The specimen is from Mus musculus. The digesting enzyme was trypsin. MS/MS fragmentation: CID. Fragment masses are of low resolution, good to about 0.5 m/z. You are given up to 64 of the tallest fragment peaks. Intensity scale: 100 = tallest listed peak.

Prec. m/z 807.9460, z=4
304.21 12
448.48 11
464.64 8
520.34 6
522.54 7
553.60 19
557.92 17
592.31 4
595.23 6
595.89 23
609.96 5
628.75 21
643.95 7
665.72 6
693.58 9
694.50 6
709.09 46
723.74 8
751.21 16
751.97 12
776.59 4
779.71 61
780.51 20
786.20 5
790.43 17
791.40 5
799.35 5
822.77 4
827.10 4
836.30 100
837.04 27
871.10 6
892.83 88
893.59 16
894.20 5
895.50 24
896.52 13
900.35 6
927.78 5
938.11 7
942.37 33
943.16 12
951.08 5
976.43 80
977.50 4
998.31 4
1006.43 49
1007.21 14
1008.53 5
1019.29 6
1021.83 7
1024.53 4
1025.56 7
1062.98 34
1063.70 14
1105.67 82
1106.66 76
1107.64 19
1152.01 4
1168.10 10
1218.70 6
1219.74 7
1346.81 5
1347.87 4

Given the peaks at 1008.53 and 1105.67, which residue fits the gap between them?
Difference 97.14, in line with proline (P) (residue mass 97.05).

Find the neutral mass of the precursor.
Using (m/z − 1.00728) × 4, the mass is 3227.755 Da.

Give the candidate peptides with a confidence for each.
(tmt)-K(tmt)LNNDENVDGLLVQLPLPEHIDER
Posterior probability: 0.99

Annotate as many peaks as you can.
304.21 is y2 | 448.48 is y7++ | 464.64 is b4++ | 522.54 is b5++ | 553.60 is y9++ | 643.95 is b7++ | 693.58 is b8++ | 751.21 is b9++ | 779.71 is b10++ or y13++ | 836.30 is y14++ or b11++ | 892.83 is b12++ | 895.50 is y7 | 896.52 is y7 isotope | 942.37 is b13++ | 1006.43 is b14++ | 1008.53 is y8 | 1025.56 is b5-H2O | 1062.98 is b15++ | 1105.67 is y9 | 1168.10 is b17++ | 1218.70 is y10 | 1346.81 is y11 | 1347.87 is y11 isotope

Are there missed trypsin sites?
The chain stayed uncut after K1, which makes 1.

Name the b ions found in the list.
b4, b5, b7, b8, b9, b12, b13, b14, b15 and b17.